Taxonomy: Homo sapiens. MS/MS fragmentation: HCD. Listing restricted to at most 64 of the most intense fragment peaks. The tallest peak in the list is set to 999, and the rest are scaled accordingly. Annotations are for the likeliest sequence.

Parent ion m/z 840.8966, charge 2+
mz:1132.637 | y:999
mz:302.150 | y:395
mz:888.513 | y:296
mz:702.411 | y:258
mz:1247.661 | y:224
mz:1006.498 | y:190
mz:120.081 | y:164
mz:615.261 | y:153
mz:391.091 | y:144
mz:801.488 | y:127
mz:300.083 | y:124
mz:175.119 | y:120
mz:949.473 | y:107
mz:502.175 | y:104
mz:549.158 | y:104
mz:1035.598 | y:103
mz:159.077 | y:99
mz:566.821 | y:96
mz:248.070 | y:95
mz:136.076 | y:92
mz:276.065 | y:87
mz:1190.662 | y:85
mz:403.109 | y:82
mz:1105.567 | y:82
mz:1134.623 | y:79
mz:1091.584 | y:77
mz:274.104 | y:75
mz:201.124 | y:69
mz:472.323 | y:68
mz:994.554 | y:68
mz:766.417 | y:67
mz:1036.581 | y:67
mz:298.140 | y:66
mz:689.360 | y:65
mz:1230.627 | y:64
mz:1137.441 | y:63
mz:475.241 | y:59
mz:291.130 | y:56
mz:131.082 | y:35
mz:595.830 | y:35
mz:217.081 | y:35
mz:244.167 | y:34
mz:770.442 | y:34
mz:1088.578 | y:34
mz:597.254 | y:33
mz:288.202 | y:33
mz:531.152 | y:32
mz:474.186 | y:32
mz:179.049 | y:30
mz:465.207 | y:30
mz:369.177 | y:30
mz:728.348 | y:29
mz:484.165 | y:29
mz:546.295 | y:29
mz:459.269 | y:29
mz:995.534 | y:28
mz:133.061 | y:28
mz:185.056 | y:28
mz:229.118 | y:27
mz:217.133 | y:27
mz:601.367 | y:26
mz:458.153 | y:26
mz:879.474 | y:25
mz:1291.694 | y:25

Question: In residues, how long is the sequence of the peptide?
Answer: It contains 15 residues.

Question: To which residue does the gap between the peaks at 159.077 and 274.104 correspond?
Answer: The two peaks differ by 115.027; this matches asparagine (N) with deamidation, residue mass 115.027.

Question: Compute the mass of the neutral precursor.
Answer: The neutral mass is 1679.779 Da, from (m/z − 1.00728) × 2.

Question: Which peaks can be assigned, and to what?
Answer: Imm-F (120.08), a2 (131.08), b2 (159.08), y1 (175.12), internal VT (201.12), internal N(deam)C(cam)-CO (248.07), b3 (274.10), internal N(deam)C(cam) (276.07), y2 (288.20), internal N(deam)C(cam)D (391.09), y4 (472.32), b5-H2O (531.15), b5 (549.16), y10++ (566.82), y5 (601.37), y6 (702.41), y7 (801.49), y8 (888.51), y10 (1132.64), y11-NH3 (1230.63), y11 (1247.66)

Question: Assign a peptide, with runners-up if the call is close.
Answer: SAN(deam)C(cam)DPFSVTEALIR (prob. 0.99)

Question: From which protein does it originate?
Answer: Glutamine synthetase (GLUL, P15104), residues 343 to 357.